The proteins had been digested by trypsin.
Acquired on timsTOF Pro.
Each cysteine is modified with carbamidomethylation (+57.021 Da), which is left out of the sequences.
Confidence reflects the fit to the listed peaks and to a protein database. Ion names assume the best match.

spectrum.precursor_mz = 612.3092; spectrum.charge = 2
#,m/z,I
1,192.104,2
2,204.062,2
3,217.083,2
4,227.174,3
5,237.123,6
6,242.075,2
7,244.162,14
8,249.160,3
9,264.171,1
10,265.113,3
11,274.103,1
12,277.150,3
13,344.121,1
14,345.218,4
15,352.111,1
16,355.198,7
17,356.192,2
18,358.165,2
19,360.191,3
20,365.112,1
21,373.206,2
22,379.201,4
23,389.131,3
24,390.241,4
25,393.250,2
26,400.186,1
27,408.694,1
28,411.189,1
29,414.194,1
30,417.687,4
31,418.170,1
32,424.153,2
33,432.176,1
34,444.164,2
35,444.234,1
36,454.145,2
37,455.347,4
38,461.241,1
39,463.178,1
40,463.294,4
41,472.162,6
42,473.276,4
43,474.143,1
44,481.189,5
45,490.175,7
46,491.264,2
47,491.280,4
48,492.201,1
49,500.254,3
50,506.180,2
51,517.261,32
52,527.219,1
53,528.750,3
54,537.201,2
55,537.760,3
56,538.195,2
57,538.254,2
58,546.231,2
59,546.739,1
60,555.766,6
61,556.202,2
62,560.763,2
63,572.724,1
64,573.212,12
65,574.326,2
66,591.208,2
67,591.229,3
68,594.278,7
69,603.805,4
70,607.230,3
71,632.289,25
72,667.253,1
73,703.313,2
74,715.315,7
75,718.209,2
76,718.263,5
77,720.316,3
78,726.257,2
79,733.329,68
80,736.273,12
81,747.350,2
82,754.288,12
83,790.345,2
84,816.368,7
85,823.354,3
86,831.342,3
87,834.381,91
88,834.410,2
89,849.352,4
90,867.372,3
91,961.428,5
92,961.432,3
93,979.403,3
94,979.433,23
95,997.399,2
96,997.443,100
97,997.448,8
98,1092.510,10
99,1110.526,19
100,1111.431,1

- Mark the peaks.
  244.162,y2 +PK
373.206,y3 +E
517.261,y5 +GS
632.289,y6 +D
733.329,y7 +T
834.381,y8 +T
417.687,y8(2+)
997.448,y9 +Y
1110.526,y10 +L
555.766,y10(2+)
227.174,b2 +IL
390.241,b3 +Y
491.280,b4 +T
355.198,y3-H2O
715.315,y7-H2O
358.165,y7-H2O(2+)
816.368,y8-H2O
408.694,y8-H2O(2+)
979.433,y9-H2O
1092.510,y10-H2O
473.276,b4-H2O
574.326,b5-H2O
603.805,prec-NH3(2+)
274.103,TDG internal
389.131,DGSE internal
481.189,YTTD internal

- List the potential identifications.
  - ILYTTDGSEPK (99%)

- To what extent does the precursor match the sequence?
  theoretical_mz=612.3113; error=-3.5 ppm.

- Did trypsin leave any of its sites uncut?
  Count: 0.